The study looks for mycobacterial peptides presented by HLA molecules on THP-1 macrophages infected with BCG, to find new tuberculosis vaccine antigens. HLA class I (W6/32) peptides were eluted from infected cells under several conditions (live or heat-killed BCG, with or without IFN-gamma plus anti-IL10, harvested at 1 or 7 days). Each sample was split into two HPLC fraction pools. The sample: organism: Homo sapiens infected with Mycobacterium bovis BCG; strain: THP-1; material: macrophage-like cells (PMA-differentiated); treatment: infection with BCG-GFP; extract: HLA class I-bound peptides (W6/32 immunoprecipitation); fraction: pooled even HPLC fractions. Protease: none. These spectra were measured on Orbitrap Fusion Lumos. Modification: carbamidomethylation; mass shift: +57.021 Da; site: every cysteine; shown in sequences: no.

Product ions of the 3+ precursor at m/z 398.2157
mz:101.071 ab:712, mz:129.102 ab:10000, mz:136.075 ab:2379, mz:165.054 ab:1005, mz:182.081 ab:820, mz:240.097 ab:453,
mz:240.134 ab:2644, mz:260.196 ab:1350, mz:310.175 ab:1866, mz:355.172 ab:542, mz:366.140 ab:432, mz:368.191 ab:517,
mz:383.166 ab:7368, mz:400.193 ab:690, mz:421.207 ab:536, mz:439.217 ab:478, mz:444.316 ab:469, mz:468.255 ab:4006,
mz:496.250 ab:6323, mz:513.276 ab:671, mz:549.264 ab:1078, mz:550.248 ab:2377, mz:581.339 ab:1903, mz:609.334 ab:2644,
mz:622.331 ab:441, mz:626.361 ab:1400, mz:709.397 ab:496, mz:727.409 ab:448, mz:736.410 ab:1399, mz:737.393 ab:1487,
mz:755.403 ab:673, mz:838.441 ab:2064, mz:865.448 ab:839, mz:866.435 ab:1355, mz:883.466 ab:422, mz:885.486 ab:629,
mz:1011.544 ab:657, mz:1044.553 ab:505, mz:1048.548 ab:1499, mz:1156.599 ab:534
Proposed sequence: QDRLLQEKY, 99%
Formula: C52H85N15O17; Precursor error: +0.4 ppm
Marked peaks: {"a1": 101.07, "imm Y": 136.08, "y1": 182.08, "y2": 310.18, "b3-NH3": 383.17, "b3": 400.19, "y3-H2O": 421.21, "y3": 439.22, "b4-NH3": 496.25, "b4": 513.28, "y4-H2O": 549.26, "y4-NH3": 550.25, "b5-NH3": 609.33, "b5": 626.36, "b6-H2O": 736.41, "b6-NH3": 737.39, "b7-H2O": 865.45, "b7-NH3": 866.44, "b7": 883.47}